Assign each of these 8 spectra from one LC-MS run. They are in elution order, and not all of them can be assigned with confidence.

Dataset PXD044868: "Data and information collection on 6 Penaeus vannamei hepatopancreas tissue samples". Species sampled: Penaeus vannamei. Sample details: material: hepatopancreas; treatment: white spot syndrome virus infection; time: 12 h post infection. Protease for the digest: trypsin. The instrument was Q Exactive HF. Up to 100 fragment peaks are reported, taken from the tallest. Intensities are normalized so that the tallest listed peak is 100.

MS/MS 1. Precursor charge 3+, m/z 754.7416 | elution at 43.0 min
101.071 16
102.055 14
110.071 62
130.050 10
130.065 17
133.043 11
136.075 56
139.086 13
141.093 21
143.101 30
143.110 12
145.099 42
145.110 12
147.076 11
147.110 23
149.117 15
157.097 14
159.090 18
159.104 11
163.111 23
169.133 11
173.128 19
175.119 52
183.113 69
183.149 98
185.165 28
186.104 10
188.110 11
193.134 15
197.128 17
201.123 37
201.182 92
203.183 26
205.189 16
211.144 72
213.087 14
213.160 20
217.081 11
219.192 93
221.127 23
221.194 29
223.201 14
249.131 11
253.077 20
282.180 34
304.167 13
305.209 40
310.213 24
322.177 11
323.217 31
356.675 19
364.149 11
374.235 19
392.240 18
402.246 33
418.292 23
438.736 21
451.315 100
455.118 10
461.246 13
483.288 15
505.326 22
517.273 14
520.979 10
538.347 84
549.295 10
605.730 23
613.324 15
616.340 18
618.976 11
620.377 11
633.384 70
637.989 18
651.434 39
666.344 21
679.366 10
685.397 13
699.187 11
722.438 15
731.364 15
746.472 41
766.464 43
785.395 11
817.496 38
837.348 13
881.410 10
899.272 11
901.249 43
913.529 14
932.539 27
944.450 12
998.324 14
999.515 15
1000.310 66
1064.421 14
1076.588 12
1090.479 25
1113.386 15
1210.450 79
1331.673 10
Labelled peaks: 101.07 is imm Q; 392.24 is b1; 451.32 is y1; 505.33 is b2; 538.35 is y2; 633.38 is b3; 651.43 is y3; 746.47 is b4; 766.46 is y4; 817.50 is b5; 913.53 is y5; 932.54 is b6; 1076.59 is b8; 1331.67 is b11-H2O
Candidates:
- (itraq8)-SLQLADGSGDTFDLSK(itraq8) - confident, 99%
Monoisotopic mass: 2261.2001 Da
Organism: Penaeus vannamei

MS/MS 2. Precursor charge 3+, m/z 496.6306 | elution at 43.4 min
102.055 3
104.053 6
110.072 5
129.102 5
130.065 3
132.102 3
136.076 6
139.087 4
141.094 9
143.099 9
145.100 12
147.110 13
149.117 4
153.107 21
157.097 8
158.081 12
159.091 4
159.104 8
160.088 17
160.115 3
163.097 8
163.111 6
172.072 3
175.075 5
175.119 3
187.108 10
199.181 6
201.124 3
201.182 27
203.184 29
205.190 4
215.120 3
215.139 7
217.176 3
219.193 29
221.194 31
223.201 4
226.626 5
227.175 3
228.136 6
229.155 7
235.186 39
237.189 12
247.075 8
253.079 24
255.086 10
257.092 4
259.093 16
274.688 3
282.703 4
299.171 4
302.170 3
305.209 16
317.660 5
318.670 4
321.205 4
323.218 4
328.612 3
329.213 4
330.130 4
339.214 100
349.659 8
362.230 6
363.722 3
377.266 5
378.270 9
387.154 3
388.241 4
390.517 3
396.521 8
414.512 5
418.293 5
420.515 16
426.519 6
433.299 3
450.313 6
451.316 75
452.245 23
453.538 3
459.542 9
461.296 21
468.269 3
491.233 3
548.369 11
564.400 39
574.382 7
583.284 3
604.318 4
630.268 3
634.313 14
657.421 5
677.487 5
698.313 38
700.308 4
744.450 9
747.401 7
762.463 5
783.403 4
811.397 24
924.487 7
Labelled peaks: 104.05 is imm M; 282.70 is y2++; 305.21 is intact tag; 451.32 is y1; 452.25 is b1; 564.40 is y2; 583.28 is b2; 634.31 is b3-CH4SO; 677.49 is y3; 698.31 is b3; 747.40 is b4-CH4SO; 783.40 is a4; 811.40 is b4; 924.49 is b5
Candidates:
- (itraq8)-M(ox)MDLLLK(itraq8) - confident, 99%
Monoisotopic mass: 1486.8713 Da
Organism: Penaeus vannamei

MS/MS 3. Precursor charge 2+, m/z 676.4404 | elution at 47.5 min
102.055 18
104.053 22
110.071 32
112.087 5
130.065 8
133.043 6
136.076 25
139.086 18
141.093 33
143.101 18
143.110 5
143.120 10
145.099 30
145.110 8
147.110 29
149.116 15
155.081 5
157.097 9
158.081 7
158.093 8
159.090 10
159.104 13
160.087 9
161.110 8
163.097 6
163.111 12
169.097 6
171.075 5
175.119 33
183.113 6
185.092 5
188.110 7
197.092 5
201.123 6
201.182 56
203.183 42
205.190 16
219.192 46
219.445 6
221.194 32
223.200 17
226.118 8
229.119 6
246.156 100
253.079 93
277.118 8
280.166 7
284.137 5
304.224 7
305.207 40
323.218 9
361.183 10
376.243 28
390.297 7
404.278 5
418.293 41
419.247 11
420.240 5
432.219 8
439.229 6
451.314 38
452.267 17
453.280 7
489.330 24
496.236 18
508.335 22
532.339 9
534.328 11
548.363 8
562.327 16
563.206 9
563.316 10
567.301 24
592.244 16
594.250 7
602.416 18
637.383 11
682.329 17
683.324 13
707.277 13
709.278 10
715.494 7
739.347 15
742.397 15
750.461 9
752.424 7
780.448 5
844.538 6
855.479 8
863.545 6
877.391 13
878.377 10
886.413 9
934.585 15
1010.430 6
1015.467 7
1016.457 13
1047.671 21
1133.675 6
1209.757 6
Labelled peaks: 102.06 is imm E; 390.30 is a1; 418.29 is b1; 451.31 is y1; 489.33 is b2; 508.34 is y2; 602.42 is b3; 637.38 is y3; 715.49 is b4; 750.46 is y4; 844.54 is b5; 863.55 is y5; 934.59 is y6
Candidates:
- (itraq8)-LALLEGK(itraq8) - possible, 45%
- (itraq8)-LALIEGK(itraq8) - possible, 45%
Leucine and isoleucine cannot be told apart here.

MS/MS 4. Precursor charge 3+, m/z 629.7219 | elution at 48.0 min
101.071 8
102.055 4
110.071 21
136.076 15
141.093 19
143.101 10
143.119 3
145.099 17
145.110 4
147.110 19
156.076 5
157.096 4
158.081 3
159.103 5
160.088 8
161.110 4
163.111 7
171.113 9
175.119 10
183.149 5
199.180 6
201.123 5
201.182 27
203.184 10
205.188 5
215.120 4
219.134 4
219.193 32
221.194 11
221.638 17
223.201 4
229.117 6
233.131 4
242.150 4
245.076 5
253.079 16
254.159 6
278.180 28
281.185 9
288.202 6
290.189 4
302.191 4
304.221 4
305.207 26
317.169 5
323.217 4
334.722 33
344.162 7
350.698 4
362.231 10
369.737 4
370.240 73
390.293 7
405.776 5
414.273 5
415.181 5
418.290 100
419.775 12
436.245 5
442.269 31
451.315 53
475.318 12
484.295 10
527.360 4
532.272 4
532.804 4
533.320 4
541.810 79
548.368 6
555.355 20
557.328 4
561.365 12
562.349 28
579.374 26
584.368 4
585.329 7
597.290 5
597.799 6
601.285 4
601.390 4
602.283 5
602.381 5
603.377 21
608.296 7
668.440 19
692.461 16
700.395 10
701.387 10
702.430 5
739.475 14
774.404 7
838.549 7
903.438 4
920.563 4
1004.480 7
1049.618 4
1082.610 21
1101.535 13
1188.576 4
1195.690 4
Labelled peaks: 101.07 is imm Q; 102.06 is imm E; 110.07 is imm H; 171.11 is AV internal; 201.12 is VE-CO internal; 221.64 is b1++; 229.12 is VE internal; 242.15 is LQ internal; 245.08 is ED internal; 278.18 is b2++; 290.19 is y2++; 334.72 is b3++; 370.24 is b4++; 414.27 is a1; 415.18 is AVED internal; 419.78 is b5++; 442.27 is b1; 451.32 is y1; 484.30 is b6++; 527.36 is a2; 532.80 is b7-H2O++; 541.81 is b7++; 555.36 is b2; 561.37 is y2-H2O; 562.35 is y2-NH3; 579.37 is y2; 668.44 is b3; 692.46 is y3; 739.48 is b4; 838.55 is b5; 920.56 is y5; 1049.62 is y6; 1082.61 is b7; 1195.69 is b8
Candidates:
- (itraq8)-HLLAVEDLLQK(itraq8) - confident, 99%
Monoisotopic mass: 1886.1451 Da

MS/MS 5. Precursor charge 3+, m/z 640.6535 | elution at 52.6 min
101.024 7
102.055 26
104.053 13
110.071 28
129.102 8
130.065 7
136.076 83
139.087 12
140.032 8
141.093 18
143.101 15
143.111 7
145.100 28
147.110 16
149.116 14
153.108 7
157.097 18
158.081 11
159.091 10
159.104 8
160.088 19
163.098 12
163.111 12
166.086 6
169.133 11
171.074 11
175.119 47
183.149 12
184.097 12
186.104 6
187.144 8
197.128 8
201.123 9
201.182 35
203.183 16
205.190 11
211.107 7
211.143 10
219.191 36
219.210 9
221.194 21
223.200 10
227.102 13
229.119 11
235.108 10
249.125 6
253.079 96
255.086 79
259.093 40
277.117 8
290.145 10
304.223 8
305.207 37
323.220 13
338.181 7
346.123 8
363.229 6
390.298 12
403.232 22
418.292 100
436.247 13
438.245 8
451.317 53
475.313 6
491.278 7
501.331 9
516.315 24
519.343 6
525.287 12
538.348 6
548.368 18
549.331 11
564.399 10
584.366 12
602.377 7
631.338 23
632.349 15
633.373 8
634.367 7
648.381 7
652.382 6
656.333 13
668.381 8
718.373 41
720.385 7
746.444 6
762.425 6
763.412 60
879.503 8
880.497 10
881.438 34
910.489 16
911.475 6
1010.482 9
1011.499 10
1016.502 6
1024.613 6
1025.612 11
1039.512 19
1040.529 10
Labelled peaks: 102.06 is imm E; 136.08 is imm Y; 175.12 is y1; 290.15 is y2; 346.12 is TED internal; 390.30 is a1; 403.23 is y3; 418.29 is b1; 501.33 is b2-H2O; 516.32 is y4; 519.34 is b2; 631.34 is y5; 648.38 is b3; 718.37 is y6; 763.41 is b4; 881.44 is y7; 910.49 is b5; 1010.48 is y8; 1039.51 is b6
Candidates:
- (itraq8)-LTEDFEYSDILDR - confident, 99%
Monoisotopic mass: 1918.9467 Da
Organism: Penaeus vannamei

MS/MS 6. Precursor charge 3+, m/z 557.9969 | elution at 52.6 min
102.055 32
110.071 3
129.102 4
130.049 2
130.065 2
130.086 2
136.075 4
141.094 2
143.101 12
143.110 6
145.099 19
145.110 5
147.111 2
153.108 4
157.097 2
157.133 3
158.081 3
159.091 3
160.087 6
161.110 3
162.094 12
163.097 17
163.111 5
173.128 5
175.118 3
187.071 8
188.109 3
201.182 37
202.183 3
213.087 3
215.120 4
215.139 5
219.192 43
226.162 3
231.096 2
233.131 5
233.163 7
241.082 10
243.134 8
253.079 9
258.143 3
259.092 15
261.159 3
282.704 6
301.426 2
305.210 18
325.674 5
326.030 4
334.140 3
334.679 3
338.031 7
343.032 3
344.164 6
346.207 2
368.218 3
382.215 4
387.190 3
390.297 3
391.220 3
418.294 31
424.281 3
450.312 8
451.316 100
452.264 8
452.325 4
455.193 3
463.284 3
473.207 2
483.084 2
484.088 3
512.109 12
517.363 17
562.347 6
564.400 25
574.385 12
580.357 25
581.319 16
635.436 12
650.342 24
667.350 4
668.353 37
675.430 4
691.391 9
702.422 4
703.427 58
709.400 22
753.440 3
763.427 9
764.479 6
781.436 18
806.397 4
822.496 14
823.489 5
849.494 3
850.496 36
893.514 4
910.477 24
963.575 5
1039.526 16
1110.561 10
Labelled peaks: 102.06 is imm E; 226.16 is y1++; 305.21 is intact tag; 334.14 is GEF internal; 390.30 is a1; 418.29 is b1; 451.32 is y1; 517.36 is b2; 562.35 is y2-H2O; 574.39 is b3; 580.36 is y2; 675.43 is a4; 691.39 is y3-H2O; 703.43 is b4; 709.40 is y3; 822.50 is a5; 850.50 is b5; 963.58 is b6
Candidates:
- (itraq8)-LVGEFLEEK(itraq8) - confident, 99%
Monoisotopic mass: 1670.9704 Da
Organism: Penaeus vannamei
Apparently also in the isolation window: (itraq8)-FESIEEALK(itraq8), charge 3, m/z 558.66; its peaks: 564.40 is y2; 581.32 is b2; 635.44 is y3; 668.35 is b3; 764.48 is y4; 781.44 is b4; 910.48 is b5; 1039.53 is b6; 1110.56 is b7

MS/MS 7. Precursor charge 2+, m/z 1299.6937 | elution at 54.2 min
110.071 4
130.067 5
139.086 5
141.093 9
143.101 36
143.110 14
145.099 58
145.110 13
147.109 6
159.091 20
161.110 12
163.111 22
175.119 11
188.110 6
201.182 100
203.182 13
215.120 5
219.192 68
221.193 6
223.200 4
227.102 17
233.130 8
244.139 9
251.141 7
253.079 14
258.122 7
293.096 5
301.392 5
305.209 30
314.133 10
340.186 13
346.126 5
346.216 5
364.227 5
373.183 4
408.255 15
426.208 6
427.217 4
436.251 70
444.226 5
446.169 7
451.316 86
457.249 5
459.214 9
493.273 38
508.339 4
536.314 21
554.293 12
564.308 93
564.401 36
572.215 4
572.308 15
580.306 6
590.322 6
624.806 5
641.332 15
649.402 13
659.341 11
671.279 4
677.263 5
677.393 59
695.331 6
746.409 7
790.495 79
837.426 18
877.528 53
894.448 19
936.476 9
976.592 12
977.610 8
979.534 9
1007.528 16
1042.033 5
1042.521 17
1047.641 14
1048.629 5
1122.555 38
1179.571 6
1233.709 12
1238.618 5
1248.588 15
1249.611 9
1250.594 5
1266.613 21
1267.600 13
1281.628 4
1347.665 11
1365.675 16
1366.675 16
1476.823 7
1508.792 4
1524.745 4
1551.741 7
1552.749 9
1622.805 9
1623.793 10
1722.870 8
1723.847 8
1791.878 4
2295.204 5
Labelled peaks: 159.09 is imm W; 227.10 is PE internal; 258.12 is WA internal; 305.21 is intact tag; 314.13 is SPE internal; 340.19 is PEL internal; 373.18 is SVW internal; 408.26 is a1; 427.22 is SPEL internal; 436.25 is b1; 444.23 is IC(cam)GL internal; 446.17 is C(cam)GLD internal; 451.32 is y1; 493.27 is b2; 536.31 is a3; 564.31 is b3; 564.40 is y2; 649.40 is a4; 677.39 is b4; 790.50 is y4; 837.43 is b5; 877.53 is y5; 894.45 is b6; 976.59 is y6; 979.53 is a7; 1007.53 is b7; 1047.64 is y7; 1122.56 is b8; 1179.57 is b9; 1233.71 is y8; 1238.62 is a10; 1248.59 is b10-H2O; 1266.61 is b10; 1347.67 is b11-H2O; 1365.68 is b11; 1366.68 is b11 13C; 1476.82 is y11; 1551.74 is b12; 1552.75 is b12 13C; 1622.81 is b13
Candidates:
- (itraq8)-MGAIC(cam)GLDGSVWAVSPELK(itraq8) - confident, 99%
Monoisotopic mass: 2597.3807 Da

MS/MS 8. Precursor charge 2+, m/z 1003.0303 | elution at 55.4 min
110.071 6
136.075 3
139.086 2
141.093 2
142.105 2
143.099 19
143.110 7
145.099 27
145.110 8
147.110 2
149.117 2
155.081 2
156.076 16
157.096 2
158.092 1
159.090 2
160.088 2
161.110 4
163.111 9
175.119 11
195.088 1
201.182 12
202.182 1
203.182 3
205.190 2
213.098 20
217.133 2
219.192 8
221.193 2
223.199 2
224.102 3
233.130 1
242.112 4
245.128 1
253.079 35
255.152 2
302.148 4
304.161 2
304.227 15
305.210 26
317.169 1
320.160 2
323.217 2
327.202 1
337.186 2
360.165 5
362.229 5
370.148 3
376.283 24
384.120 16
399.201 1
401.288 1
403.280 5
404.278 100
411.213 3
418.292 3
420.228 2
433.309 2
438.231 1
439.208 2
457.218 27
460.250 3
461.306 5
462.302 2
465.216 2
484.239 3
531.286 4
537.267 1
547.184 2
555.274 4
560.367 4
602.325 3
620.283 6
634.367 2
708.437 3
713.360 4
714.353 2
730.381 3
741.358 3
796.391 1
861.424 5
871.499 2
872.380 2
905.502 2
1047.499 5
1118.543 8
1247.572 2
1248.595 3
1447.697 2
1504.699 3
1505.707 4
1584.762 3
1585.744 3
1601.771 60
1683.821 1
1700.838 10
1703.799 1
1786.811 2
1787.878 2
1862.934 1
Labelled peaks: 158.09 is y1-NH3; 159.09 is imm W; 175.12 is y1; 224.10 is PGS-H2O internal; 242.11 is PGS internal; 304.16 is y2; 305.21 is intact tag; 376.28 is a1; 404.28 is b1; 460.25 is y4; 484.24 is PGSLE internal; 531.29 is y5; 555.27 is PGSLEA internal; 602.33 is y6; 713.36 is y7-NH3; 730.38 is y7; 861.42 is y8; 1047.50 is y9; 1118.54 is y10; 1247.57 is y11; 1447.70 is y13; 1504.70 is y14; 1505.71 is y14 13C; 1584.76 is y15-NH3; 1601.77 is y15
Candidates:
- (itraq8)-VPGSLEAWMQAAGVER - confident, 99%
Monoisotopic mass: 2004.0406 Da